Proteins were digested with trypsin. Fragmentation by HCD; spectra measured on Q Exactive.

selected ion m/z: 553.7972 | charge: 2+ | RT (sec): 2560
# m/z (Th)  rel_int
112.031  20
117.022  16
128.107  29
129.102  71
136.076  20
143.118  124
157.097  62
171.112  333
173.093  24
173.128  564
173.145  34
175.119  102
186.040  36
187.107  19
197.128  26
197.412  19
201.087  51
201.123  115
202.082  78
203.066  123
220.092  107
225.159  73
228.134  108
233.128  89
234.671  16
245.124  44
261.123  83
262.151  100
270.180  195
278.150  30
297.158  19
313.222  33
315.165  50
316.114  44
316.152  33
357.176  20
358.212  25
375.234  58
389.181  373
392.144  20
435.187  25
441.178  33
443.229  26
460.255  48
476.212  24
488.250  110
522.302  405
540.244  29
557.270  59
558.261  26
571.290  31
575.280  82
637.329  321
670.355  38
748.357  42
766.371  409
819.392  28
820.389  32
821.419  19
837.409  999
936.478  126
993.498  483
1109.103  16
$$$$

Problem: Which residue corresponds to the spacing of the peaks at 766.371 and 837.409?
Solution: The step is 71.038; alanine (A) has residue mass 71.037 and matches it.

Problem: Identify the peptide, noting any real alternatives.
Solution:
#1 LGVAEDFLSR: secure

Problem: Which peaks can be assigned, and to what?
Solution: internal GV-CO = 129.102, a2 = 143.118, internal GV = 157.097, b2 = 171.112, internal AE-CO = 173.093, internal LS-CO = 173.128, y1 = 175.119, internal AE = 201.087, internal LS = 201.123, internal GVA = 228.134, y2-NH3 = 245.124, y2 = 262.151, b3 = 270.180, internal AED = 316.114, internal GVAE = 357.176, y3-NH3 = 358.212, y3 = 375.234, internal EDF = 392.144, y9-H2O^2+ = 488.250, y4 = 522.302, y5 = 637.329, y6-H2O = 748.357, y6 = 766.371, y7-H2O = 819.392, y7-NH3 = 820.389, y7 = 837.409, y8 = 936.478, y9 = 993.498

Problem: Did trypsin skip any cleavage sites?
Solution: No missed cleavages.